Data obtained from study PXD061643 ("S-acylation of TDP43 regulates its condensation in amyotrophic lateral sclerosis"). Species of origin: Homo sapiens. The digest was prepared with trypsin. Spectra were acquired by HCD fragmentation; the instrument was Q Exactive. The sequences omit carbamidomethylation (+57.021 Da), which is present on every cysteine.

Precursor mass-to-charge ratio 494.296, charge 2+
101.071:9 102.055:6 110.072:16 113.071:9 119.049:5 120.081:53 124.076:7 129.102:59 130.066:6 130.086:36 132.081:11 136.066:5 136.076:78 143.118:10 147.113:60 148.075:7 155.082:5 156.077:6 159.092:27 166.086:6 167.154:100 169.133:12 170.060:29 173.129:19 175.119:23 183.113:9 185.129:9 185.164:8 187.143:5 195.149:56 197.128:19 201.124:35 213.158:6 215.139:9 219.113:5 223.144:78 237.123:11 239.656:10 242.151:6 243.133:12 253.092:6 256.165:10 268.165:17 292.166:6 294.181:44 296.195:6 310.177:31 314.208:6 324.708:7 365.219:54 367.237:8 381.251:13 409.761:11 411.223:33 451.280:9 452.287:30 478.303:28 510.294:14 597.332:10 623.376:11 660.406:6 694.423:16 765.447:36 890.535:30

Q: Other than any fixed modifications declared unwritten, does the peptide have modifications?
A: Negative.

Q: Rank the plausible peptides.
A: VIAPLEAFK (0.95)

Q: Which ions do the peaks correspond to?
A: {"147.113": "y1", "129.102": "y1-H2O", "195.149": "b2-H2O", "365.219": "y3", "120.081": "imm(F)", "294.181": "y2", "130.086": "y1-NH3", "411.223": "int. APLE", "694.423": "b7", "381.251": "b4", "623.376": "b6", "185.164": "a2", "213.158": "b2", "102.055": "imm(E)"}

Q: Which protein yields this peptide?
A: Uncharacterized protein C10orf120 (C10orf120, Q5SQS8), residues 147 to 155.